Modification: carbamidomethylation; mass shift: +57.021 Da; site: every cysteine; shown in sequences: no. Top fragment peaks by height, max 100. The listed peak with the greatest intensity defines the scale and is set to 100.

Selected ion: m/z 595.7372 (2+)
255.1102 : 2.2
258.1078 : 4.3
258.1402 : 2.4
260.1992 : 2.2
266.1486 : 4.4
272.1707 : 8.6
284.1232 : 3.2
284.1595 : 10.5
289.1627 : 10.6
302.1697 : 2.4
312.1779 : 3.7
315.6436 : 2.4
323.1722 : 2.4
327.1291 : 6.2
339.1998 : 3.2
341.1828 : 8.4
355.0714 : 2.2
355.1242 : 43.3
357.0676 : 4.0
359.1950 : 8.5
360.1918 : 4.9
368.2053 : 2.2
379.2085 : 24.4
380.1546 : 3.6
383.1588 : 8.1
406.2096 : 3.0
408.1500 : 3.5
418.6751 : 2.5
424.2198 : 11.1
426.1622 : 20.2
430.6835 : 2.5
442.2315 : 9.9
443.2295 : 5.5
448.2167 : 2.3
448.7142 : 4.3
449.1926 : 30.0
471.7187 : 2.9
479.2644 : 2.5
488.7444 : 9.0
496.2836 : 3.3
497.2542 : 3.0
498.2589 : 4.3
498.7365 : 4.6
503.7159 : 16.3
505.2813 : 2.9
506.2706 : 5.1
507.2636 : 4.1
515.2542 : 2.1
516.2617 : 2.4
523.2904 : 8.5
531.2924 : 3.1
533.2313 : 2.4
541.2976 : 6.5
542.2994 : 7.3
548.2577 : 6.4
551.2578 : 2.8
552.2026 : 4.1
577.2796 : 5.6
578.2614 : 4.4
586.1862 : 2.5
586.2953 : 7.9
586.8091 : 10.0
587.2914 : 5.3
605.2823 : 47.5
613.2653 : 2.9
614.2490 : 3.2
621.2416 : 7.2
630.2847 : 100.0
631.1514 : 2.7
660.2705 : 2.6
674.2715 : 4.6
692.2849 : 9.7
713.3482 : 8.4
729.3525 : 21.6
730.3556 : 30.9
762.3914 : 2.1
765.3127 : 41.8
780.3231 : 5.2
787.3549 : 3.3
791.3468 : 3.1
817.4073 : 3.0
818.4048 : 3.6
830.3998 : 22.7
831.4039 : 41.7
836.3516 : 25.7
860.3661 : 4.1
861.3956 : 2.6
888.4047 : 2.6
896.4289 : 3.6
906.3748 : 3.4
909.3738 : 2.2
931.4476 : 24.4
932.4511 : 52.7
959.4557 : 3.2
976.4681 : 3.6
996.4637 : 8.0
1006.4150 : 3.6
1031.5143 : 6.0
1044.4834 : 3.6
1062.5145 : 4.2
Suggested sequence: AN(-nh3)GEACGVCGGR, more likely than not
Measured neutral mass: 1189.460 Da
Annotated peaks:
m/z 289.1627: y3
m/z 449.1926: y4
m/z 548.2577: y5
m/z 605.2823: y6
m/z 765.3127: y7
m/z 383.1588: y7 2+
m/z 836.3516: y8
m/z 418.6751: y8 2+
m/z 355.1242: b4
m/z 426.1622: b5
m/z 586.1862: b6
m/z 408.1500: b5-H2O
m/z 327.1291: a4
m/z 258.1078: int GEA

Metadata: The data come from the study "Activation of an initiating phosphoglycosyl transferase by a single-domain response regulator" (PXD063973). organism=Myxococcus xanthus DK 1622. Sample conditions: strain: DK1622 background; material: cells. Enzyme: trypsin. Fragmentation by HCD; spectra measured on Orbitrap Exploris 480.